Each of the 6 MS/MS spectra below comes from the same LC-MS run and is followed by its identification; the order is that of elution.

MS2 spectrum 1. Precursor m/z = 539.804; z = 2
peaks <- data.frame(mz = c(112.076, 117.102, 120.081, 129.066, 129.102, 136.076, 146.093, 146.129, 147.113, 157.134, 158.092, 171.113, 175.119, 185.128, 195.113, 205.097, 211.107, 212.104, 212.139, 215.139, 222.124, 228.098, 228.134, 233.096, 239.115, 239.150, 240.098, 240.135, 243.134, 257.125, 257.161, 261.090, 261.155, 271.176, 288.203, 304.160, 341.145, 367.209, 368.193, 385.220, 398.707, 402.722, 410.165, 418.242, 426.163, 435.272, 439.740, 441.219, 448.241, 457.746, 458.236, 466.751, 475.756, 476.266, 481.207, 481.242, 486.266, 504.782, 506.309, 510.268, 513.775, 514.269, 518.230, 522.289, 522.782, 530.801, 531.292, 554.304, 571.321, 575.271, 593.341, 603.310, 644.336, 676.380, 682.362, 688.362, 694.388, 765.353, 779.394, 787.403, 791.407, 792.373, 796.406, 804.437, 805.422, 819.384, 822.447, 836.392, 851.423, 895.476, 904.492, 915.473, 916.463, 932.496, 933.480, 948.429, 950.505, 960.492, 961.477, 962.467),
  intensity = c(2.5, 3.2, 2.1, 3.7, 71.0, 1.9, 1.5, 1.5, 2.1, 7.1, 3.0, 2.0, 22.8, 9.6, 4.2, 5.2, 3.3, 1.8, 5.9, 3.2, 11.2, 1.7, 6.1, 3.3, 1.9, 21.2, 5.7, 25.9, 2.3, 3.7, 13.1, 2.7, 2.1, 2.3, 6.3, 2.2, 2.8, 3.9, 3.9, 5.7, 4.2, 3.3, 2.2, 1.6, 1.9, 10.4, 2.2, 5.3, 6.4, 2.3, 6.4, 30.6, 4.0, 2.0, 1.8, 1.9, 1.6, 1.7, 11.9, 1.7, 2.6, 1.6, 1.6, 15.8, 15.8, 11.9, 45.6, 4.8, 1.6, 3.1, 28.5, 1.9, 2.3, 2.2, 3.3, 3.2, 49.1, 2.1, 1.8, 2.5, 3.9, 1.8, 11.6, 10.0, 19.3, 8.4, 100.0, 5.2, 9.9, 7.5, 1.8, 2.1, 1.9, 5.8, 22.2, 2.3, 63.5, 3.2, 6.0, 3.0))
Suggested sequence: KQQTSAFLR
Estimated confidence: 99%
Alternative assignments: n/a
Fragment matches:
mz,ion
822.447,y_7+
950.505,y_8+
694.388,y_6+
531.292,parent-NH3++
466.751,y_8-H2O++
593.341,y_5+
240.135,b_2-NH3+
175.119,y_1+
933.480,y_8-NH3+
239.150,b_2-H2O+
805.422,y_7-NH3+
257.161,b_2+
530.801,parent-H2O++
506.309,y_4+
435.272,y_3+
804.437,y_7-H2O+
288.203,y_2+
932.496,y_8-H2O+
385.220,b_3+
475.756,y_8++
368.193,b_3-NH3+
791.407,b_7+
367.209,b_3-H2O+
257.125,QQ internal
402.722,y_7-H2O++
158.092,y_1-NH3+
271.176,y_2-NH3+
644.336,b_6+
676.380,y_6-H2O+
120.081,F immonium
904.492,b_8+
418.242,y_3-NH3+
486.266,b_4+

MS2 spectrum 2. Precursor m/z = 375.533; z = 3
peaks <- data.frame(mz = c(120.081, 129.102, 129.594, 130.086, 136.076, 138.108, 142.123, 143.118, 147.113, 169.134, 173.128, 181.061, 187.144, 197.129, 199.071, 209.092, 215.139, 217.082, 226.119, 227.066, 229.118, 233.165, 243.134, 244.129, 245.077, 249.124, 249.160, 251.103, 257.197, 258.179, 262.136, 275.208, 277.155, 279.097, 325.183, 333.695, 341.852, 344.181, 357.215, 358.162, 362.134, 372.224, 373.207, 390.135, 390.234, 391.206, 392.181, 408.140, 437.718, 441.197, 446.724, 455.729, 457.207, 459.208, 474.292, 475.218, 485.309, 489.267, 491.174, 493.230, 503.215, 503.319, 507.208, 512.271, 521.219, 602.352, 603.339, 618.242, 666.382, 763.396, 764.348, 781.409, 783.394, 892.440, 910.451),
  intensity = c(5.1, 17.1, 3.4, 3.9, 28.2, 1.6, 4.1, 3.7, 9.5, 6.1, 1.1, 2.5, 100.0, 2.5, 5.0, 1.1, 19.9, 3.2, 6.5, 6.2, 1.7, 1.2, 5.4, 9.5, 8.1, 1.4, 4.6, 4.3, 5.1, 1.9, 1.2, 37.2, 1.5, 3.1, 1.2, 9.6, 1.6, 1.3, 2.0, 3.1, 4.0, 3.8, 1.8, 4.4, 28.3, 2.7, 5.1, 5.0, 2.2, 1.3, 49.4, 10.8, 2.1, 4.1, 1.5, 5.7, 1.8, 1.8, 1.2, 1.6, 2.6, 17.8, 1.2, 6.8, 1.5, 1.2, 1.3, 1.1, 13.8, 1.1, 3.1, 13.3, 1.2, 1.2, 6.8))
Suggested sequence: TIEDYIDKK
Estimated confidence: 99%
Alternative assignments: n/a
Fragment matches:
mz,ion
187.144,a_2+
446.724,y_7-H2O++
275.208,y_2+
390.234,y_3+
136.076,Y immonium
215.139,b_2+
503.319,y_4+
129.102,y_1-H2O+
666.382,y_5+
781.409,y_6+
455.729,y_7++
333.695,y_5++
244.129,DK internal
147.113,y_1+
245.077,ED internal
910.451,y_7+
512.271,y_8++
227.066,ED-H2O internal
243.134,IE internal
392.181,DYI internal
257.197,y_2-H2O+
408.140,EDY internal
249.160,YI-CO internal
251.103,DY-CO internal
459.208,b_4+
130.086,y_1-NH3+
372.224,y_3-H2O+
129.594,y_2-NH3++
217.082,ED-CO internal
279.097,DY internal
358.162,IED internal
391.206,y_6++
197.129,b_2-H2O+
357.215,IDK internal
258.179,y_2-NH3+
373.207,y_3-NH3+
485.309,y_4-H2O+
229.118,ID internal
138.108,y_2++
341.852,y_8+++
277.155,YI internal
344.181,b_3+
441.197,b_4-H2O+
892.440,y_7-H2O+
507.208,DYID internal
325.183,y_5-NH3++
763.396,y_6-H2O+

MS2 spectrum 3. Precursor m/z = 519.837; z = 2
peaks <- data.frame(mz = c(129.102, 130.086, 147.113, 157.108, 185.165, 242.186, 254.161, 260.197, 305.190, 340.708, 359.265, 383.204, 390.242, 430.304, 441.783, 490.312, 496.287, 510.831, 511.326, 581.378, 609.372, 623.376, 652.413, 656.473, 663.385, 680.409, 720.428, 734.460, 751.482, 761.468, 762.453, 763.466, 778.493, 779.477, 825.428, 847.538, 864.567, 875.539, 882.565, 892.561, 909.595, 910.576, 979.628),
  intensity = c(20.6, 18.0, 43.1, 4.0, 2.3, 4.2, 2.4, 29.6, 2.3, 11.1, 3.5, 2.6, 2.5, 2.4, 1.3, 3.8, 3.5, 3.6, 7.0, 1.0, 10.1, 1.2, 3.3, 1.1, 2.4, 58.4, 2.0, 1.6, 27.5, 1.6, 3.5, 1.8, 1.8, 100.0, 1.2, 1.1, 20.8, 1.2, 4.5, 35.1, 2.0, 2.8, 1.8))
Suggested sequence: RPELLAVIK
Estimated confidence: 99%
Alternative assignments: n/a
Fragment matches:
mz,ion
779.477,b_7+
680.409,b_6+
147.113,y_1+
892.561,b_8+
260.197,y_2+
751.482,a_7+
864.567,a_8+
129.102,y_1-H2O+
130.086,y_1-NH3+
340.708,b_6++
609.372,b_5+
511.326,parent-NH3++
882.565,y_8+
242.186,y_2-H2O+
510.831,parent-H2O++
496.287,b_4+
359.265,y_3+
762.453,b_7-NH3+
652.413,a_6+
383.204,b_3+
390.242,b_7++
254.161,b_2+
663.385,b_6-NH3+
430.304,y_4+
305.190,b_5++
761.468,b_7-H2O+
441.783,y_8++
623.376,PELLAV internal
875.539,b_8-NH3+
656.473,y_6+
581.378,a_5+

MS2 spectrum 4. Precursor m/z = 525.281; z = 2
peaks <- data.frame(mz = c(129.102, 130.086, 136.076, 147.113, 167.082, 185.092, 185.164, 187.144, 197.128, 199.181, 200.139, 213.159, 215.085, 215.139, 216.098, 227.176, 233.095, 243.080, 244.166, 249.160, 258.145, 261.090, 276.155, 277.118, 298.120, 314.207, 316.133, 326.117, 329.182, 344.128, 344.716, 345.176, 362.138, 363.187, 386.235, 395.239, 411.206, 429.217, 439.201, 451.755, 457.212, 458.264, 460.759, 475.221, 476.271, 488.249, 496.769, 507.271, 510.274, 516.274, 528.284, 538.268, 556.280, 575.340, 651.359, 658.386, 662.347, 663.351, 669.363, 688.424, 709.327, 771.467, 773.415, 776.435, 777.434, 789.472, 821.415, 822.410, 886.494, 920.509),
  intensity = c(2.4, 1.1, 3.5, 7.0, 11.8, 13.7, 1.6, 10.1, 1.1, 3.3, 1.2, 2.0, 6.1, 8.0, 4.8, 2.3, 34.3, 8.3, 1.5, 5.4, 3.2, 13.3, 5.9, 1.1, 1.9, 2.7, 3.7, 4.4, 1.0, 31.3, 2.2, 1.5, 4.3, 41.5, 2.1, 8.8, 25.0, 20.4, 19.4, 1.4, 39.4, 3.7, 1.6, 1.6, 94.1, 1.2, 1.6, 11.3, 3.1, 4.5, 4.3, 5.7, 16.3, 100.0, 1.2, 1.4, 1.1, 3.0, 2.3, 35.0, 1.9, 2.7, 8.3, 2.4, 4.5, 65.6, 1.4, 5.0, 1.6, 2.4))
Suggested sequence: EMTLVLSEK
Estimated confidence: 99%
Alternative assignments: n/a
Fragment matches:
mz,ion
575.340,y_5+
476.271,y_4+
789.472,y_7+
363.187,y_3+
457.212,b_4-H2O+
688.424,y_6+
233.095,a_2+
344.128,b_3-H2O+
556.280,b_5-H2O+
261.090,b_2+
187.144,TL-CO internal
395.239,y_7++
243.080,b_2-H2O+
215.139,TL internal
147.113,y_1+
276.155,y_2+
516.274,parent-H2O++
362.138,b_3+
458.264,y_4-H2O+
258.145,y_2-H2O+
314.207,TLV internal
771.467,y_7-H2O+
920.509,y_8+
129.102,y_1-H2O+
669.363,b_6-H2O+
344.716,y_6++
386.235,y_7-H2O++
213.159,LV internal
475.221,b_4+
460.759,y_8++
185.164,LV-CO internal
345.176,y_3-H2O+
451.755,y_8-H2O++
130.086,y_1-NH3+
197.128,TL-H2O internal

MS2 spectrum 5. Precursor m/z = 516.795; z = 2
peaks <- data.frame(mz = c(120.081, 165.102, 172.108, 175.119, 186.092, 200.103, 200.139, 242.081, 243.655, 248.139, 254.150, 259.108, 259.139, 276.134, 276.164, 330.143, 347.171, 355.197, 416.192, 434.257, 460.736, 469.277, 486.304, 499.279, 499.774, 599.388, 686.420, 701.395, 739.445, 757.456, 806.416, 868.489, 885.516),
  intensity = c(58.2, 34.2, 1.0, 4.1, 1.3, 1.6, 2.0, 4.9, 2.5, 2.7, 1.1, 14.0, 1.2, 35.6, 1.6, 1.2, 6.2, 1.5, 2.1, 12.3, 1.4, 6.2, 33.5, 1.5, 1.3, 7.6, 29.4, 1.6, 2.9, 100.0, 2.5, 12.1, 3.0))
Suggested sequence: FQASLPLTR
Estimated confidence: 99%
Alternative assignments: n/a
Fragment matches:
mz,ion
757.456,y_7+
120.081,F immonium
276.134,b_2+
486.304,y_4+
686.420,y_6+
259.108,b_2-NH3+
434.257,y_8-H2O++
868.489,y_8-NH3+
599.388,y_5+
347.171,b_3+
469.277,y_4-NH3+
175.119,y_1+
885.516,y_8+
739.445,y_7-H2O+
248.139,a_2+
243.655,y_4++
416.192,b_4-H2O+
276.164,y_2+
200.103,QA internal
330.143,b_3-NH3+
259.139,y_2-NH3+
172.108,QA-CO internal

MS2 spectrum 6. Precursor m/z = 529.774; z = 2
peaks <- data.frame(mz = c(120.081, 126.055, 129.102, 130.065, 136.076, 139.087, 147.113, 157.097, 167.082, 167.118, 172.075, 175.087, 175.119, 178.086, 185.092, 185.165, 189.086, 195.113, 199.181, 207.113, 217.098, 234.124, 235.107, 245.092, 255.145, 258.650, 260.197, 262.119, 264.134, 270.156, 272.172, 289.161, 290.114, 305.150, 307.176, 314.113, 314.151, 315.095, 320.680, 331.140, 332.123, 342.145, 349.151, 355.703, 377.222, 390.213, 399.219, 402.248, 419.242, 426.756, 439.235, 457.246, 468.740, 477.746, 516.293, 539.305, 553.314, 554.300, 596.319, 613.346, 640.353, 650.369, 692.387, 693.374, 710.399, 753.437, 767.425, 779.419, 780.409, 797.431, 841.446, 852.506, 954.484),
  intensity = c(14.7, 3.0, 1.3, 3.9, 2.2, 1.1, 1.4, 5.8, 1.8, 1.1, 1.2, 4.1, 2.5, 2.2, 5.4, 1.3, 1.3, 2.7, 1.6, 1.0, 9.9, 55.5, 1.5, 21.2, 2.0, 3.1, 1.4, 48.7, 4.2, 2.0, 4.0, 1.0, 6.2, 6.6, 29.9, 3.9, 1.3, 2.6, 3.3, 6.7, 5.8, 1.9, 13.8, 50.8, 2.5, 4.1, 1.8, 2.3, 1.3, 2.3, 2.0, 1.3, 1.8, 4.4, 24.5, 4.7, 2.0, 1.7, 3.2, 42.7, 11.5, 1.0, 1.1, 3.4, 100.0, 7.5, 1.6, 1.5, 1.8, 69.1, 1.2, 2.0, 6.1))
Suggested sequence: NFSPPPFPR
Estimated confidence: 99%
Alternative assignments: n/a
Fragment matches:
mz,ion
710.399,y_6+
797.431,y_7+
234.124,a_2+
355.703,y_6++
262.119,b_2+
613.346,y_5+
307.176,y_5++
516.293,y_4+
245.092,b_2-NH3+
120.081,F immonium
349.151,b_3+
217.098,FS-H2O internal
331.140,b_3-H2O+
157.097,SP-CO internal
332.123,b_3-NH3+
185.092,SP internal
390.213,y_7-H2O++
272.172,y_2+
693.374,y_6-NH3+
596.319,y_5-NH3+
258.650,y_4++
195.113,PP internal
175.119,y_1+
255.145,y_2-NH3+
439.235,PPPF internal
780.409,y_7-NH3+
399.219,y_7++
167.082,SP-H2O internal
779.419,y_7-H2O+
235.107,FS internal
419.242,y_3+
167.118,PP-CO internal
207.113,FS-CO internal

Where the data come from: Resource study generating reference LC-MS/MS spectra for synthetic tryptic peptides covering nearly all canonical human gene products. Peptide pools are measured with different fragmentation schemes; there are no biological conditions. Sample details: run type: standard. Peptides were fragmented with HCD. The sample consists of synthetic peptides.